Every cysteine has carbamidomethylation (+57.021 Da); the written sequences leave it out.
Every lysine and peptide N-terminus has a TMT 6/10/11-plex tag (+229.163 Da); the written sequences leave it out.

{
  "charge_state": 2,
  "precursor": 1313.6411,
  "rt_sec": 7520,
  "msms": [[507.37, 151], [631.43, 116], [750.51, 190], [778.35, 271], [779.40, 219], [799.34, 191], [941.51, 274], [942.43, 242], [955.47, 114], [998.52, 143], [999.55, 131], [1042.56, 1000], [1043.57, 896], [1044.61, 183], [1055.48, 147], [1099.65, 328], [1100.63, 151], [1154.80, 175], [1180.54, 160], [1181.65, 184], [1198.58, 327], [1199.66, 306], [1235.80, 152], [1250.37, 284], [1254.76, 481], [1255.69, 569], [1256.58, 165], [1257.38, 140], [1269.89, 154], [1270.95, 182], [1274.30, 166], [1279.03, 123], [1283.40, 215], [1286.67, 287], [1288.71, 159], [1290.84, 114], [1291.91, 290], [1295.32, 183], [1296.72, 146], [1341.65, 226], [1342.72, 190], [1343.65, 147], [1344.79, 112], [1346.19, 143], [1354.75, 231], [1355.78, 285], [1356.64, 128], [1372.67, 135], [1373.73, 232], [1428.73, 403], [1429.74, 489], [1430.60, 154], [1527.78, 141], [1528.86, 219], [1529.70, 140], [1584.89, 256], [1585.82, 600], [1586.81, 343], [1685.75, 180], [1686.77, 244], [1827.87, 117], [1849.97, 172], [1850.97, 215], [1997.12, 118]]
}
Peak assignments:
m/z 1042.56: y7
m/z 1254.76: y9
m/z 1428.73: y11
m/z 1099.65: b8
m/z 1198.58: b9
m/z 1199.66: b9 iso1
m/z 941.51: b6
m/z 778.35: b5
m/z 1584.89: b13
m/z 1354.75: b11-18
m/z 1341.65: y10
m/z 799.34: y4
m/z 1342.72: y10 iso1
m/z 750.51: a5
m/z 1181.65: b9-17
m/z 1685.75: y14
m/z 1180.54: b9-18
m/z 1100.63: b8 iso1
m/z 507.37: y2
m/z 998.52: b7
m/z 1527.78: y12
m/z 1372.67: b11
m/z 1827.87: b16
m/z 631.43: b4
m/z 955.47: y6
Peptide matches:
1. DTQGFYGTVSSPDSGVYEMK, very high
Mods: only the fixed ones
Monoisotopic mass: 2625.2674 Da
Mass error: +0.1 ppm
Matched intensity: 41%
Cleavages seen: 12 of 19
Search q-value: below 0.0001
Protein match: Protein mono-ADP-ribosyltransferase PARP14 (PARP14, Q460N5)
Species: Homo sapiens
Neutral mass: 2625.268 Da

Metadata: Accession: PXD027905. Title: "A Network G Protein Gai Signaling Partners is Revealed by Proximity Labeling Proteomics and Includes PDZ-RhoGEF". The biological material was derived from Homo sapiens. Digestion of the proteins employed trypsin. The fragmentation method was CID, and the measurements were made on Orbitrap Fusion. The fragment scans are low resolution (about ±0.5 m/z).